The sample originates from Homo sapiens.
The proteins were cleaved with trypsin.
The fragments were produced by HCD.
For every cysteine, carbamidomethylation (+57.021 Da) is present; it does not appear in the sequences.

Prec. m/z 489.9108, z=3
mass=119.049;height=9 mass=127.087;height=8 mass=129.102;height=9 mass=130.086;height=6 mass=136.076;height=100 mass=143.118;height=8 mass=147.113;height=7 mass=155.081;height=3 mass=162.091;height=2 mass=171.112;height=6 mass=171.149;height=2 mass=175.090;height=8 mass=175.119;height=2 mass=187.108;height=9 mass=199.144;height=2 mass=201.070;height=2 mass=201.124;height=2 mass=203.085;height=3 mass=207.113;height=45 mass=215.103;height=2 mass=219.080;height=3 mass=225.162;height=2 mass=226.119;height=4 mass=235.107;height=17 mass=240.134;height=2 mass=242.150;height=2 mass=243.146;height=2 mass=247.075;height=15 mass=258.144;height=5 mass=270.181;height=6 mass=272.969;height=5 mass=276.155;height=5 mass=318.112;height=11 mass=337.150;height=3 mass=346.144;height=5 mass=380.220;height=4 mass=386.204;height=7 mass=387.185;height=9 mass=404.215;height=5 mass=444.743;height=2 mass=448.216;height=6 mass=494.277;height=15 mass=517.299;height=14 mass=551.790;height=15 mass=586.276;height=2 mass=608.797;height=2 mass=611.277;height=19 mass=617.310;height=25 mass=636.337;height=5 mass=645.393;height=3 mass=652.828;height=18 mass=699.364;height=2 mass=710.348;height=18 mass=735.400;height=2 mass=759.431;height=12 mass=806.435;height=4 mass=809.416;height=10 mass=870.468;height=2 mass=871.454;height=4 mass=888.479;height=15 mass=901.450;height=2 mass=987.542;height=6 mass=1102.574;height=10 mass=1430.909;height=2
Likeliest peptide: YAMDVENKIQEK - 99%
Monoisotopic mass: 1466.7075 Da; Precursor mass error: +2.1 ppm; Bonds covered: 11 of 11; From protein: tRNA (cytosine(38)-C(5))-methyltransferase (TRDMT1, O14717); Position in protein: 197-208; Taxon: Homo sapiens
Annotation:
129.10,y1-18
130.09,y1-17
136.08,Imm-Y
147.11,y1
175.09,int(AM-28)
187.11,int(DV-28)
203.09,int(AM)
207.11,a2
215.10,int(DV)
219.08,int(MD-28)
235.11,b2
242.15,int(IQ)
243.15,int(NK)
247.08,int(MD)
258.14,y2-18
276.16,y2
318.11,int(AMD)
346.14,int(MDV)
380.22,y6^2
386.20,y3-18
387.19,y3-17
404.22,y3
444.74,y7^2
494.28,y8^2
517.30,y4
551.79,y9^2
608.80,y10-17^2
617.31,y10^2
645.39,y5
652.83,y11^2
759.43,y6
870.47,y7-18
871.45,y7-17
888.48,y7
987.54,y8
1102.57,y9